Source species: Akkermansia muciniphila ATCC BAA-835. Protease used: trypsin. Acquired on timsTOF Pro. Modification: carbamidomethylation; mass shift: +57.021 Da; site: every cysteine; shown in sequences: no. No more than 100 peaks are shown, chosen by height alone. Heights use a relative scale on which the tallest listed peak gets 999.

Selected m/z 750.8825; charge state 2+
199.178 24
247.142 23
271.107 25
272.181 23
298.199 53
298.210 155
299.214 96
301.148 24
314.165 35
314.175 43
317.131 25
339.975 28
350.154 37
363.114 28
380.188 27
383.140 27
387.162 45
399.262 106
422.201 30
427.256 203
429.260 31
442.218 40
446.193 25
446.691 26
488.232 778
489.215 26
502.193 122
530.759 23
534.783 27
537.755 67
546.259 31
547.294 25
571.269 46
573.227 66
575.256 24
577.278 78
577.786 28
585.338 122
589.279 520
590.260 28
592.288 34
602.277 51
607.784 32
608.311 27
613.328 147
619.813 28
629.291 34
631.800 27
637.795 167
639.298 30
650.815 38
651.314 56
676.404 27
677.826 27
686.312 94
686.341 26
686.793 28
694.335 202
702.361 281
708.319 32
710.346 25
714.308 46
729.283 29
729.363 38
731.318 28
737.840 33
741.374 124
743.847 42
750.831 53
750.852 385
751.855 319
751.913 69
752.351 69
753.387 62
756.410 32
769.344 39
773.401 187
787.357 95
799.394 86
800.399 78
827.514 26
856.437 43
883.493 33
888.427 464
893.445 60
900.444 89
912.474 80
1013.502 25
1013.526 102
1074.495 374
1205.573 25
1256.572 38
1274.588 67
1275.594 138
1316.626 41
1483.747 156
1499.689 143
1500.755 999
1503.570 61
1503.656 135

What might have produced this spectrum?
  LIAEWDALTPEDK: 99%

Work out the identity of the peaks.
ion	m/z
a2	199.178
b3	298.210
int(AEW)	387.162
b4	427.256
y4	488.232
int(AEWD)	502.193
y9++	537.755
y5-H2O	571.269
a5	585.338
y5	589.279
y10++	602.277
b5	613.328
y11-NH3++	629.291
y11++	637.795
y12++	694.335
y6	702.361
b6-H2O	710.346
y7	773.401
b7	799.394
b7 13C	800.399
y8	888.427
b8	912.474
b9	1013.526
y9	1074.495
y11-H2O	1256.572
y11	1274.588
p	1500.755

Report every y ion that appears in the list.
y4, y5, y6, y7, y8, y9, y10, y11 and y12.

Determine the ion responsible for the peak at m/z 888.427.
The ion y8 gives the peak at m/z 888.427; it corresponds to the last 8 residues (DALTPEDK), charge 1+.